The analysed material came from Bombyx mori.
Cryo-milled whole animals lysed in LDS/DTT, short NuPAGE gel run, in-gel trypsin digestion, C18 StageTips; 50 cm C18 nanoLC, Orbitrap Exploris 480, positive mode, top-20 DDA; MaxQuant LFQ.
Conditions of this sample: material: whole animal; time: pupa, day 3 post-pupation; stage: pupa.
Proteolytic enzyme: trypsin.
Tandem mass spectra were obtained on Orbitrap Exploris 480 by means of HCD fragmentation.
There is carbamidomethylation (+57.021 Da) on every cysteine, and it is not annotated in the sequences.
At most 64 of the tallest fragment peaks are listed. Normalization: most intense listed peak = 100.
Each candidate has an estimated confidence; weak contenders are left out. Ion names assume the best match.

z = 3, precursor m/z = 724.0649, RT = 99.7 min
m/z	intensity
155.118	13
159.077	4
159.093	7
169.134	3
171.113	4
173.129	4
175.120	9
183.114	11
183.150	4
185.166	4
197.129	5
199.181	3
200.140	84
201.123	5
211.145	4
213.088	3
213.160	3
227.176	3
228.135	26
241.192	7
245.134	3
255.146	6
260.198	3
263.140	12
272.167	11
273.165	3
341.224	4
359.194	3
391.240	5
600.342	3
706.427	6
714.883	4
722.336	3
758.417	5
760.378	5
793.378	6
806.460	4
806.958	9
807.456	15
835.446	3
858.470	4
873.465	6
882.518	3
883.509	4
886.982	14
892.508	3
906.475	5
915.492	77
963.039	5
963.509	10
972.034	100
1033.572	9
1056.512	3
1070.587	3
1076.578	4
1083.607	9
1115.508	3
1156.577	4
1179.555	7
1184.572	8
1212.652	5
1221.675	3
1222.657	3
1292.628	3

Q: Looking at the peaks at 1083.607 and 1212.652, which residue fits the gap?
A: The interval measures 129.045 and matches glutamate (E), residue mass 129.043.

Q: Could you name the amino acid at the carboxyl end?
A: The residue is arginine (R).

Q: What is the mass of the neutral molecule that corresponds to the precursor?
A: Take the m/z, subtract 1.00728, multiply what remains by 3, and you get 2169.173 Da.

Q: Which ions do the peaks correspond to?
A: 175.120 y1 | 600.342 y5 | 760.378 y6 | 873.465 y7 | 1083.607 y9 | 1212.652 y10 | 758.417 y12²⁺ | 858.470 y14²⁺ | 886.982 y15²⁺ | 915.492 y16²⁺ | 972.034 y17²⁺ | 228.135 b2 | 341.224 b3 | 255.146 y2-NH3 | 906.475 y16-H2O²⁺ | 963.039 y17-H2O²⁺ | 963.509 y17-NH3²⁺ | 200.140 a2 | 159.077 internal-GT | 171.113 internal-LG | 173.129 internal-TV-CO | 183.114 internal-TV-H2O | 183.150 internal-PI-CO | 199.181 internal-IL-CO | 201.123 internal-TV | 211.145 internal-PI | 227.176 internal-IL

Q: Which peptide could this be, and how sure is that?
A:
- NILGGTVFREPILCQSIPR: firm

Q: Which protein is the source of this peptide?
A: Isocitrate dehydrogenase [NADP] (100101164, Q1HQ47), residues 126 to 144.

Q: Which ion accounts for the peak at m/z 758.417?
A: At m/z 758.417 the ion is y12²⁺, which denotes the last 12 residues (FREPILCQSIPR), charge 2+.

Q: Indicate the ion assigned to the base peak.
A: m/z 972.034 = y17²⁺; the last 17 residues (LGGTVFREPILCQSIPR), charge 2+.